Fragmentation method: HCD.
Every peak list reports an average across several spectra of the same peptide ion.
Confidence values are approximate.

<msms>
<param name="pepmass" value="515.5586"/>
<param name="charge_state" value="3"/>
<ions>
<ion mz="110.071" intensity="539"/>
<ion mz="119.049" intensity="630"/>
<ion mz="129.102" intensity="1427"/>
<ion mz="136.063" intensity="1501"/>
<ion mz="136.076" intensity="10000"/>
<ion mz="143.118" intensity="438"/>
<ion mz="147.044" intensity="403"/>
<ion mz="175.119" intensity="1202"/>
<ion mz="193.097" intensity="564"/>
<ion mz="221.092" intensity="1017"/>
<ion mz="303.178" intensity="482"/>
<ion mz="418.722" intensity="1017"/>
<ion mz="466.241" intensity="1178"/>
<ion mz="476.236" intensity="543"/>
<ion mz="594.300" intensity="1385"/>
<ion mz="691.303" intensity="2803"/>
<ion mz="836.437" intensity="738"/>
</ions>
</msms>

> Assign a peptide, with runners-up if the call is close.
YGEDEN[Deamidated]NKQYQR (90%) or YGEDENN[Deamidated]KQYQR (5%)
The fragments leave the site open.

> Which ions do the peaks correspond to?
y1 175.119
y2 303.178
y3 466.241
y4 594.300
y6 836.437
y6(2+) 418.722
y7(2+) 476.236
y11(2+) 691.303
b2 221.092
a2 193.097
imm. Y 136.076

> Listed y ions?
y1, y2, y3, y4, y6, y7 and y11.

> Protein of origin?
L-fucose isomerase (fucI, P69922), residues 240 to 251.

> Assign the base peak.
The peak at m/z 136.076 belongs to imm. Y, i.e. the immonium ion of tyrosine.